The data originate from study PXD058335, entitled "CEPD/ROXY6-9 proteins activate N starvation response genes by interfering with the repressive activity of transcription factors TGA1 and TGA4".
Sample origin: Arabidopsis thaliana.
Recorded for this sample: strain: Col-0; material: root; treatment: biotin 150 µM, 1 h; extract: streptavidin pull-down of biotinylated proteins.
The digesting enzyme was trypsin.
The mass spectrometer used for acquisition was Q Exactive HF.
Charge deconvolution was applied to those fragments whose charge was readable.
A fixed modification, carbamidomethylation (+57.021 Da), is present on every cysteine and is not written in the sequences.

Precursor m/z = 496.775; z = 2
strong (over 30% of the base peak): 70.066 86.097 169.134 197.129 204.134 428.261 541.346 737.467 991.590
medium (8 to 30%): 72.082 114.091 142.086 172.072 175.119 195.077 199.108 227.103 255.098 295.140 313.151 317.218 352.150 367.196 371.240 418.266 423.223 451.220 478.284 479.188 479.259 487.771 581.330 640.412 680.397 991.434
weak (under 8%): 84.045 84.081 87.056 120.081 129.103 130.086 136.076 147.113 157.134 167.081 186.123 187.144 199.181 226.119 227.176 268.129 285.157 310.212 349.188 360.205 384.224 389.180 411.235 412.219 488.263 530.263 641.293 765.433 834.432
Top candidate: [Formyl]-LGNVYTIGK
Chance of being right: 0.90
Mods: formylation on the N-terminus | Elemental formula: C45H73N11O14 | Theoretical neutral mass: 991.5338 Da | Explained intensity: 28%
Peak labels:
- y1, 147.11
- y2, 204.13
- y3, 317.22
- y4, 418.27
- y5, 581.33
- y6, 680.40
- b1, 142.09
- b2, 199.11
- b3, 313.15
- b4, 412.22
- y1-H2O, 129.10
- y1-NH3, 130.09
- y2-H2O, 186.12
- y8-NH3, 834.43
- b3-H2O, 295.14
- a1, 114.09
- a3, 285.16
- a4, 384.22
- precursor-H2O++, 487.77
- precursor-NH3++, 488.26
- imm. V, 72.08
- imm. K-NH3, 84.08
- imm. L/I, 86.10
- imm. N, 87.06
- imm. Y, 136.08